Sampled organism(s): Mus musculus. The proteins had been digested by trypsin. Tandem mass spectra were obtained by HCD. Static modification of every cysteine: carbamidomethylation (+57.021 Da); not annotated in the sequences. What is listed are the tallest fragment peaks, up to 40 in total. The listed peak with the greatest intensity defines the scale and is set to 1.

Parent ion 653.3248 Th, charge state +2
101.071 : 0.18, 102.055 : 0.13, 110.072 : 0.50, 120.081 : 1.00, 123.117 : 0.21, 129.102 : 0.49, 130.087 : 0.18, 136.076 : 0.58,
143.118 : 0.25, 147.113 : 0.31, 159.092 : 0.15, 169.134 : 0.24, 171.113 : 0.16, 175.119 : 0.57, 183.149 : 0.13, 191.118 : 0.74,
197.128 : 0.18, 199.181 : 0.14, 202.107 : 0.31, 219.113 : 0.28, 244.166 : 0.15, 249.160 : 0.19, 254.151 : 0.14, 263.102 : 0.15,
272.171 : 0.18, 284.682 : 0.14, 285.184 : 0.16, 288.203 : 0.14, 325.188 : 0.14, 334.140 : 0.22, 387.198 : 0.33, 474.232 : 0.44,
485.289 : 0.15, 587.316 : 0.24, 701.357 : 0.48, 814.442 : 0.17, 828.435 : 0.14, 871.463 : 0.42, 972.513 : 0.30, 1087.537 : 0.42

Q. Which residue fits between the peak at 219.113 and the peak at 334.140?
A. The interval measures 115.027 and matches aspartate (D), residue mass 115.027.

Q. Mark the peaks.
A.
m/z 175.12: y1 +R
m/z 387.20: y3 +PD
m/z 474.23: y4 +S
m/z 587.32: y5 +L
m/z 701.36: y6 +N
m/z 814.44: y7 +L
m/z 871.46: y8 +G
m/z 972.51: y9 +T
m/z 1087.54: y10 +D
m/z 219.11: b2 +AF
m/z 334.14: b3 +D
m/z 191.12: a2
m/z 143.12: GL-28 internal
m/z 171.11: GL internal
m/z 263.10: FD internal
m/z 120.08: imm F

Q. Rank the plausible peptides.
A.
- AFDTGLNLSPDR: 99%